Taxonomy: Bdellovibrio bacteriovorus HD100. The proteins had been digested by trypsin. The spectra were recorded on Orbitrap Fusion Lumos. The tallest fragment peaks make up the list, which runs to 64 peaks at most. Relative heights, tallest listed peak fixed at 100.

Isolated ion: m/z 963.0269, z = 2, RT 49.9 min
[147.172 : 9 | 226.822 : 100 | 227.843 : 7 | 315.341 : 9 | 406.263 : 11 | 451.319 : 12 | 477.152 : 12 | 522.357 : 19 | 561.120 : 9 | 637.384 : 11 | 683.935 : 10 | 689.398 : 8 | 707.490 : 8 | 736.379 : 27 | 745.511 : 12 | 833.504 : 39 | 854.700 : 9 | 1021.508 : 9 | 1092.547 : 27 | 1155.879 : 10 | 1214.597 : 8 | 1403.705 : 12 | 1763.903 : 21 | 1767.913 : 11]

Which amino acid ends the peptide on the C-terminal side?
K, that is, lysine.

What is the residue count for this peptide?
A total of 13 residues.

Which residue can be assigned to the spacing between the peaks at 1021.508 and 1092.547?
With a residue mass of 71.037, alanine (A) matches the gap of 71.039.

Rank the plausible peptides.
(+304.21)-TQSDIDGAPVDAK(+304.21) (confident)

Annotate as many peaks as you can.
{"b1": 406.263, "y1": 451.319, "y2": 522.357, "y3": 637.384, "b4": 736.379, "y5": 833.504, "b7": 1021.508, "b8": 1092.547, "b11": 1403.705}

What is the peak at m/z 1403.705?
That peak, m/z 1403.705, is b11: the first 11 residues (TQSDIDGAPVD), charge 1+.

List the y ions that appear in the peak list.
y1, y2, y3 and y5.